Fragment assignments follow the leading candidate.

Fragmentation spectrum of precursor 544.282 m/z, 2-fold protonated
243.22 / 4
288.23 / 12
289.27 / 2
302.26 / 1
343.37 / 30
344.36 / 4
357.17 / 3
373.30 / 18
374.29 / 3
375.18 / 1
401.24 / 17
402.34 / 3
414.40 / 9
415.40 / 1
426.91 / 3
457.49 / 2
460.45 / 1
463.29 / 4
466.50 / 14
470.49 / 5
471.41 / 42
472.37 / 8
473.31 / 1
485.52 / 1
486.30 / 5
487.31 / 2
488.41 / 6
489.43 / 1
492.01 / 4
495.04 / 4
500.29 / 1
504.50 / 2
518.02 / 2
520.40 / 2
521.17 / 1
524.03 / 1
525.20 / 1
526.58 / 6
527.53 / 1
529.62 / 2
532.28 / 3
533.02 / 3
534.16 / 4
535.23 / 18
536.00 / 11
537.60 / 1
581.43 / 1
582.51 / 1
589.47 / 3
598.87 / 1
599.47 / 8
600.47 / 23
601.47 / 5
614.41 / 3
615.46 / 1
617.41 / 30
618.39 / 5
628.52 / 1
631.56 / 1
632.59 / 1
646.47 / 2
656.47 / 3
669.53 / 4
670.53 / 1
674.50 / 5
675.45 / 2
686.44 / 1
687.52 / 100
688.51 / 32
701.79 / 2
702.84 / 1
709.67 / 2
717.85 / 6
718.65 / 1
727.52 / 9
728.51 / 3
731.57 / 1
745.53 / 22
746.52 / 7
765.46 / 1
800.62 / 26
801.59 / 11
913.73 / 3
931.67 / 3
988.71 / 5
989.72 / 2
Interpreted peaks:
| m/z | ion |
|---|---|
| 343.37 | y3 |
| 414.40 | y4 |
| 471.41 | y5 |
| 600.47 | y6 |
| 687.52 | y7 |
| 800.62 | y8 |
| 931.67 | y9 |
| 466.50 | y9^2 |
| 988.71 | y10 |
| 495.04 | y10^2 |
| 288.23 | b3 |
| 488.41 | b5 |
| 617.41 | b6 |
| 674.50 | b7 |
| 745.53 | b8 |
| 669.53 | y7-H2O |
| 470.49 | b5-H2O |
| 599.47 | b6-H2O |
| 656.47 | b7-H2O |
| 727.52 | b8-H2O |
| 373.30 | a4 |
| 589.47 | a6 |
| 646.47 | a7 |
| 535.23 | parent-H2O^2 |
| 415.40 | y4 isotope |
| 472.37 | y5 isotope |
| 489.43 | b5 isotope |
| 601.47 | y6 isotope |
| 618.39 | b6 isotope |
| 675.45 | b7 isotope |
| 688.51 | y7 isotope |
| 728.51 | b8-H2O isotope |
| 746.52 | b8 isotope |
| 801.59 | y8 isotope |
| 989.72 | y10 isotope |
Peptide call: VGMISEGAPAR
How sure: confident, 99%
Mods: none | Molecular formula: C45H78N14O15S | Cleavages seen: 8 of 10 | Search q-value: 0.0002 | Precursor neutral mass: 1086.549 Da | Residues whose order the peaks leave open: P9-R11

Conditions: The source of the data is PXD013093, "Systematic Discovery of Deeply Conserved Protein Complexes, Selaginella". Sample origin: Selaginella moellendorffii. The sample: run type: fraction series; material: green tissue; extract: native protein extract, size exclusion chromatography; fraction: SEC fraction 23. The protease here was trypsin. Acquisition was done on Orbitrap Fusion Lumos. Low-resolution MS/MS; allow 0.5 m/z on fragment masses.